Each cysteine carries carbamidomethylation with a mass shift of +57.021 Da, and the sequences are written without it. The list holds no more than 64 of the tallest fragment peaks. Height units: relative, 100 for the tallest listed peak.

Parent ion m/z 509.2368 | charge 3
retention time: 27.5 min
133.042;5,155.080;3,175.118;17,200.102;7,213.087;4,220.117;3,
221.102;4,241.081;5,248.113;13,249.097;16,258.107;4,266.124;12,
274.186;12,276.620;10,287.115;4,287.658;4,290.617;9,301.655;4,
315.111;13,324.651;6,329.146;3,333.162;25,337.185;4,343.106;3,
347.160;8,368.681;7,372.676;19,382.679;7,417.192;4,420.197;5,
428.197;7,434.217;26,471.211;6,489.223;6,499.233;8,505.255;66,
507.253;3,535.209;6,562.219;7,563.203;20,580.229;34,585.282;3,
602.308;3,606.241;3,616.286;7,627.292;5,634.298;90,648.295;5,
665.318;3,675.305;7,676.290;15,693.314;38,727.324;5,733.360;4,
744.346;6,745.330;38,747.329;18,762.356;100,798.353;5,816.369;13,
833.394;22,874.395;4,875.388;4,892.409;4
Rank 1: QHPGCLAQEACVR [99%]
Formula: C61H100N22O20S2
Precursor error: -2.6 ppm
Share of listed intensity explained: 83%
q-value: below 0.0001
Source protein: Peroxisomal bifunctional enzyme (EHHADH, Q08426)
Organism: Homo sapiens
Measured neutral mass: 1524.689 Da
Order not fixed by the main ion series: Q1-H2, P3-G4
Annotation: 175.118 is y1+; 274.186 is y2+; 434.217 is y3+; 505.255 is y4+; 634.298 is y5+; 762.356 is y6+; 833.394 is y7+; 266.124 is b2+; 420.197 is b4+; 580.229 is b5+; 290.617 is b5++; 693.314 is b6+; 347.160 is b6++; 382.679 is b7++; 892.409 is b8+; 676.290 is b12++; 616.286 is y5-H2O+; 744.346 is y6-H2O+; 745.330 is y6-NH3+; 372.676 is y6-H2O++; 816.369 is y7-NH3+; 248.113 is b2-H2O+; 249.097 is b2-NH3+; 562.219 is b5-H2O+; 563.203 is b5-NH3+; 675.305 is b6-H2O+; 747.329 is b7-NH3+; 874.395 is b8-H2O+; 875.388 is b8-NH3+; 665.318 is a6+; 155.080 is int. PG; 200.102 is int. AQ; 258.107 is int. QE; 315.111 is int. PGC; 329.146 is int. AQE; 428.197 is int. PGCL; 499.233 is int. PGCLA; 627.292 is int. PGCLAQ; 133.042 is immonium C(cam)

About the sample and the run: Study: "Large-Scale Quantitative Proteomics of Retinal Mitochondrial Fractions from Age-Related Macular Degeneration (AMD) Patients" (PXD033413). The sample under study is from Homo sapiens. Sample conditions: material: retinal pigment epithelium, organelle-enriched fraction; clinical group: no AMD (Minnesota Grading System stage 1). Proteins were cut into peptides with trypsin. Acquisition instrument: Orbitrap Fusion Lumos.